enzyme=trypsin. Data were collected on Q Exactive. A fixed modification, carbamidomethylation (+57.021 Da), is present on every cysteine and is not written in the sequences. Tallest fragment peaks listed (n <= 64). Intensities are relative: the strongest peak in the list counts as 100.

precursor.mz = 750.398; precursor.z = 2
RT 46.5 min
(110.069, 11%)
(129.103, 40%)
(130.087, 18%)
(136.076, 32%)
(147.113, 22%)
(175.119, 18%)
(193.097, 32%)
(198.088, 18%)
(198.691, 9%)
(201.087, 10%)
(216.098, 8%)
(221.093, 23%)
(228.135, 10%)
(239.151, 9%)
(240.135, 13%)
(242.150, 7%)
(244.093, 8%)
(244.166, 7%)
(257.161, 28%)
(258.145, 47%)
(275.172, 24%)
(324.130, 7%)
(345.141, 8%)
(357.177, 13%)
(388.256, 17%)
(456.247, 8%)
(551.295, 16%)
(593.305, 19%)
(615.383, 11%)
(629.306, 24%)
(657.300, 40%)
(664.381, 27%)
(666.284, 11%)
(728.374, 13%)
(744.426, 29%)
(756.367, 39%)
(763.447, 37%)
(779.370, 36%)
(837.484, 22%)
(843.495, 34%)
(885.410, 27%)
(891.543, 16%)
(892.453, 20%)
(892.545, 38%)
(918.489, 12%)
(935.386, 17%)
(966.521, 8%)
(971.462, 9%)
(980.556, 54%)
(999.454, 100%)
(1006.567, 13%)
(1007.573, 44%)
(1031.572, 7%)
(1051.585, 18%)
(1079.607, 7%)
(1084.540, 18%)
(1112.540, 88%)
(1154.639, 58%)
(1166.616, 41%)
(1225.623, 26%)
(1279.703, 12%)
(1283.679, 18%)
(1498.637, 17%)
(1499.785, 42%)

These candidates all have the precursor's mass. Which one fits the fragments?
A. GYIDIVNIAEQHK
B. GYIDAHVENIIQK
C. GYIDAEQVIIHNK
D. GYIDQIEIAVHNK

Final answer: B, GYIDAHVENIIQK. How many b and y ions match? 5 for A, 17 for B, 6 for C and 5 for D.

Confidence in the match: 99%
Fragment ions: b_9 999.454 | b_10 1112.540 | y_8 980.556 | y_2-NH3 258.145 | parent 1499.785 | y_10 1166.616 | b_6 657.300 | y_1-H2O 129.103 | b_7 756.367 | y_7 843.495 | immonium Y 136.076 | a_2 193.097 | y_6 744.426 | y_2-H2O 257.161 | b_8 885.410 | b_11 1225.623 | a_6 629.306 | y_2 275.172 | b_2 221.093 | y_1 147.113 | y_1-NH3 130.087 | a_10 1084.540 | y_9 1051.585 | y_3 388.256 | internal ENI 357.177 | a_7 728.374 | y_11 1279.703 | immonium H 110.069 | y_5 615.383 | internal NI 228.135 | a_9 971.462 | internal EN-CO 216.098 | internal EN 244.093 | internal VENI 456.247 | internal IQ 242.150 | internal DAH 324.130